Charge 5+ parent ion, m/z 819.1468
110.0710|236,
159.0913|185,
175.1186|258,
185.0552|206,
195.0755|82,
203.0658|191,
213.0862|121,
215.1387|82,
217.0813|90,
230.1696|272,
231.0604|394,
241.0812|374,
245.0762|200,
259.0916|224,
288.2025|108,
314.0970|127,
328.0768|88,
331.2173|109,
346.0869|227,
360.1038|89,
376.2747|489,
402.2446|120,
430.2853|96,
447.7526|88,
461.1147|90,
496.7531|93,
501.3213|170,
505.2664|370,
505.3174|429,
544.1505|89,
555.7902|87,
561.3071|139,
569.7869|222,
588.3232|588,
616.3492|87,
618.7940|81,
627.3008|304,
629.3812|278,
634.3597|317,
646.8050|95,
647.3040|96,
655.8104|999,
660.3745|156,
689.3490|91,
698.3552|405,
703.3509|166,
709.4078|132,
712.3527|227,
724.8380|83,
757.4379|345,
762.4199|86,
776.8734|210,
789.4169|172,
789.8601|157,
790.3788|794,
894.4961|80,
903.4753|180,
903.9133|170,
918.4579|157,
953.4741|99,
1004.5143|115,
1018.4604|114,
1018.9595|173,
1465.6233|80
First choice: [TMT6plex]-TVAQQHDEDGIEEEDDDDDEIDDDDTISDWNLR [0.99]
PTMs: a TMT 6/10/11-plex tag on the N-terminus
Elemental formula: C163[13C]4H248N43[15N]O76
Explained intensity: 67%
Backbone bonds with an ion: 19 of 32
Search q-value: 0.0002
From protein: Transportin-1 (TNPO1, Q92973)
Location: 352-384
Order taken from the database: E13-D25, T26-I27
Peak annotations: 655.8104 b_10^2, 790.3788 y_6, 588.3232 y_4, 231.0604 DD internal, 241.0812 EE-H2O internal, 505.2664 b_7^2, 757.4379 b_5, 627.3008 b_9^2, 629.3812 b_4, 230.1696 cleaved tag, 175.1186 y_1, 110.0710 immonium H, 712.3527 b_11^2, 346.0869 DDD internal, 259.0916 EE internal, 569.7869 b_8^2, 776.8734 b_12^2, 185.0552 SD-H2O internal, 245.0762 DE internal, 203.0658 SD internal, 159.0913 immonium W, 501.3213 b_3, 703.3509 y_5, 402.2446 y_3, 1004.5143 y_8, 331.2173 b_1, 288.2025 y_2, 647.3040 b_10-NH3^2, 430.2853 b_2, 646.8050 b_10-H2O^2, 496.7531 b_7-NH3^2, 461.1147 DDDD internal, 217.0813 DT internal, 360.1038 DED internal, 447.7526 b_6^2, 215.1387 TI internal, 894.4961 b_6

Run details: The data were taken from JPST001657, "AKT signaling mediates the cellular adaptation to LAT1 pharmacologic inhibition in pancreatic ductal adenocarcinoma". The sample originates from Homo sapiens. The study asks how pancreatic cancer cells adapt to pharmacologic inhibition of the amino acid transporter LAT1. MIA PaCa-2 cells were treated with the LAT1 inhibitor JPH203, and a second experiment combined it with the AKT inhibitor MK-2206. Each experiment is one TMT-multiplexed set: the phosphoproteomics set was enriched by IMAC and run as several fractions, and the combination set was run as two runs. The sample: strain: MIA PaCa-2; material: cells. Digestion enzyme: trypsin. MS instrument: Q Exactive.